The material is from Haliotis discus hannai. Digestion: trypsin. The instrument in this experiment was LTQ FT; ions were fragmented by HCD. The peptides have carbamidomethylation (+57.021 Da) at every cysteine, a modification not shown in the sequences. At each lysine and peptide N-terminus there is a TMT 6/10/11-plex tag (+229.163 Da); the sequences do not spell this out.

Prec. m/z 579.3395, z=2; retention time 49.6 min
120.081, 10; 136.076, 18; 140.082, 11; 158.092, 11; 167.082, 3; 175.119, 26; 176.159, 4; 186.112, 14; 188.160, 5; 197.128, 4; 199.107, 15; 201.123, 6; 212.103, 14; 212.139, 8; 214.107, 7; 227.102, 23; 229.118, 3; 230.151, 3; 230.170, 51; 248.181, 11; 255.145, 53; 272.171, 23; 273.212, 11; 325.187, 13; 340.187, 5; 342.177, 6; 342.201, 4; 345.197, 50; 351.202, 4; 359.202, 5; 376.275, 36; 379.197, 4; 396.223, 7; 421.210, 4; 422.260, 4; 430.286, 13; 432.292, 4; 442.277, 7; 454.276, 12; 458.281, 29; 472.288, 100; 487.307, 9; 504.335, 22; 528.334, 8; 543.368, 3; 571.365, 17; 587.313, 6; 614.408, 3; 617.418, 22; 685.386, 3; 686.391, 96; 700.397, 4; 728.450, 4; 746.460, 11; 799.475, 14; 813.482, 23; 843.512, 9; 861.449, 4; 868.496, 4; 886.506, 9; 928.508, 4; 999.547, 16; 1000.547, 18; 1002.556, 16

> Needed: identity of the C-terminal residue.
Arginine, R.

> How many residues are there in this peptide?
Its length is 8 residues.

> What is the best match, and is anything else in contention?
N[Deamidated]IIDLSPR (high)

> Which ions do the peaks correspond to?
158.092	y1-NH3
175.119	y1
201.123	int LS
229.118	int ID
230.170	cleaved tag
255.145	y2-NH3
272.171	y2
342.177	y3-NH3
342.201	int IID
345.197	b1
359.202	y3
430.286	a2
454.276	y4-H2O
458.281	b2
472.288	y4
543.368	a3
571.365	b3
587.313	y5
686.391	b4
700.397	y6
799.475	b5
813.482	y7
868.496	b6-H2O
886.506	b6